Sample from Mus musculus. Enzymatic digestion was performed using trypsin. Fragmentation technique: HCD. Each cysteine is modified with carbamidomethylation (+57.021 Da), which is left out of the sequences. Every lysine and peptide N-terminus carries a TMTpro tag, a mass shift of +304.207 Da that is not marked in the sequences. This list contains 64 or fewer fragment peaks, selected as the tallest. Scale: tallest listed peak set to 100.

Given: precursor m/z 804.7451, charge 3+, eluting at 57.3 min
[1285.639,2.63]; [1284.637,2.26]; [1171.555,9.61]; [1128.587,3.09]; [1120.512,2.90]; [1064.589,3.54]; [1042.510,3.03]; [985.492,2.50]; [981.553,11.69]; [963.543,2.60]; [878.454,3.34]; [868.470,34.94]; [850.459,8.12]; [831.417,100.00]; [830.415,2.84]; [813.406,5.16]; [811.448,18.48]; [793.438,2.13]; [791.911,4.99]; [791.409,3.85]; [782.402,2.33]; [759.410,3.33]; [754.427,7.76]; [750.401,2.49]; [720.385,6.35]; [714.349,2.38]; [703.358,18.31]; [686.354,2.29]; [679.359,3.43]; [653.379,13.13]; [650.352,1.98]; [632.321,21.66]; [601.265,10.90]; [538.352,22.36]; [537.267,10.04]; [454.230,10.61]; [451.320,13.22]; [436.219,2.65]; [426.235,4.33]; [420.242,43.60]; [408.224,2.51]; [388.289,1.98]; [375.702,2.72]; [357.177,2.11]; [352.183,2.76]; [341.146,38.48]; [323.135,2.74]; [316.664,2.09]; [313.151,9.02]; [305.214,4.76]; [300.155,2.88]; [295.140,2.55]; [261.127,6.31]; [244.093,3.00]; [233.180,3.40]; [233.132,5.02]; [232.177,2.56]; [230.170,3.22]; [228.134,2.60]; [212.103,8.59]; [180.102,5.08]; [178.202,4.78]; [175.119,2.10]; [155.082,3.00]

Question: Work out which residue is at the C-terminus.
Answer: Lysine, i.e. K.

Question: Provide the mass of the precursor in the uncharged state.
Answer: Neutral mass = 3 × (m/z − 1.00728) = 2411.213 Da.

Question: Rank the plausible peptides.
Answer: DPEGQPGGELM(ox)LGGTDSK, 0.99

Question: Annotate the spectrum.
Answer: 155.082 (int(PG)), 212.103 (int(PGG)), 228.134 (int(LGG)), 233.132 (int(LM(ox)-CO)), 244.093 (int(GGE)), 261.127 (int(LM(ox))), 300.155 (int(GEL)), 305.214 (intact tag), 341.146 (int(PGGE)), 357.177 (int(GGEL)), 420.242 (b1), 451.320 (y1), 454.230 (int(PGGEL)), 538.352 (y2), 601.265 (int(PGGELM(ox))), 653.379 (y3), 703.358 (b4), 754.427 (y4), 759.410 (y13-CH4SO++), 782.402 (y13-H2O++), 791.409 (y13++), 791.911 (y13++ M+1), 793.438 (y5-H2O), 811.448 (y5), 813.406 (b5-H2O), 831.417 (b5), 850.459 (y6-H2O), 868.470 (y6), 963.543 (y7-H2O), 981.553 (y7), 985.492 (b7), 1042.510 (b8), 1064.589 (y8-CH4SO), 1128.587 (y8), 1171.555 (b9), 1284.637 (b10), 1285.639 (b10 M+1)

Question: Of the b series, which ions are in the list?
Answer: b1, b4, b5, b7, b8, b9 and b10.

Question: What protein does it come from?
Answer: Cathepsin D (Ctsd, P18242), residues 234 to 251; it is shared, with other genes numbering 1.